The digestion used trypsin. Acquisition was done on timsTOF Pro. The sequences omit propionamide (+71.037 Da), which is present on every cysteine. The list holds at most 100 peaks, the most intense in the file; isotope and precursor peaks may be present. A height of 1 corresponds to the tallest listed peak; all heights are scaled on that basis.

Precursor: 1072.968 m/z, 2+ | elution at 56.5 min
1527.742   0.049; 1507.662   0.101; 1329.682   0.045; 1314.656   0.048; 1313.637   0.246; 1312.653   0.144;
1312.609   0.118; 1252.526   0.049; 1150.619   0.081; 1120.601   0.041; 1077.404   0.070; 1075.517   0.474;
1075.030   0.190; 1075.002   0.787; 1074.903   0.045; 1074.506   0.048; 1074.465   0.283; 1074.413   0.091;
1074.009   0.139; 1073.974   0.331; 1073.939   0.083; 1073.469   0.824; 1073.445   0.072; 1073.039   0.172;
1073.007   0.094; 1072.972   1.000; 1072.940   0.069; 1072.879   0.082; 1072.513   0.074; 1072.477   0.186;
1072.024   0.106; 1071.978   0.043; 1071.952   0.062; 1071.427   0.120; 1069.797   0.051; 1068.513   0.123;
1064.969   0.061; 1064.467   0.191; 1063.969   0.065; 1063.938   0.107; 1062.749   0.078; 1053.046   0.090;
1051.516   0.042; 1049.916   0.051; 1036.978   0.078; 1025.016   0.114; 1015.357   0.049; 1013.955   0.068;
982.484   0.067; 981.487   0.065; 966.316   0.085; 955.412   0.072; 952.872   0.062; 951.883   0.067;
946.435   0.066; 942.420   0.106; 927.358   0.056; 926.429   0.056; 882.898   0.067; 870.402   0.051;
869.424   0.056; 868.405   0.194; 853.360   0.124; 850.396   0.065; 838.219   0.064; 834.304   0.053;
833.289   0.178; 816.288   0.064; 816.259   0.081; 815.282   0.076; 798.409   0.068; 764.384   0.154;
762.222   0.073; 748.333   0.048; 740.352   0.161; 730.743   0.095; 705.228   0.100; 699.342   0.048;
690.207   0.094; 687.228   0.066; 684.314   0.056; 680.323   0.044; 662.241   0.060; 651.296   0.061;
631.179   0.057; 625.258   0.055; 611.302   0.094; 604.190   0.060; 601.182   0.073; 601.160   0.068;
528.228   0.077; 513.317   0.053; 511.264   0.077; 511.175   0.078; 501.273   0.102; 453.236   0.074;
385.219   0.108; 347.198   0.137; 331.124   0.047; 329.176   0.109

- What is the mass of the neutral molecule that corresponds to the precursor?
  It is 2143.921 Da, since (m/z − 1.00728) × 2 gives that value.

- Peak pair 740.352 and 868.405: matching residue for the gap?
  Subtraction gives 128.053, which matches the residue mass of glutamine (Q) (128.059).

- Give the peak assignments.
  347.198 = y3; 611.302 = y5; 740.352 = y6; 868.405 = y7; 981.487 = y8; 1068.513 = y9; 1312.653 = y11; 1527.742 = y13; 764.384 = y13++; 850.396 = y15++; 331.124 = b3; 705.228 = b7; 833.289 = b8; 1077.404 = b10; 329.176 = y3-H2O; 942.420 = y17-H2O++; 601.182 = b6-NH3; 687.228 = b7-H2O; 815.282 = b8-H2O; 816.259 = b8-NH3; 1063.969 = precursor-H2O++; 1064.467 = precursor-NH3++; 816.288 = b8-H2O 13C; 982.484 = y8 13C; 1064.969 = precursor-NH3++ 13C

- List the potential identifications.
  QDSDGDSQPFSLQETYEAK
Conf.: 99%

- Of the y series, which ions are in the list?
  y3, y5, y6, y7, y8, y9, y11, y13 and y15.

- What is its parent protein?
  Septin-8 (SEPTIN8, Q92599), residues 311 to 329.

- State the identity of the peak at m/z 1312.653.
  The signal at m/z 1312.653 corresponds to y11, namely the last 11 residues (PFSLQETYEAK), charge 1+.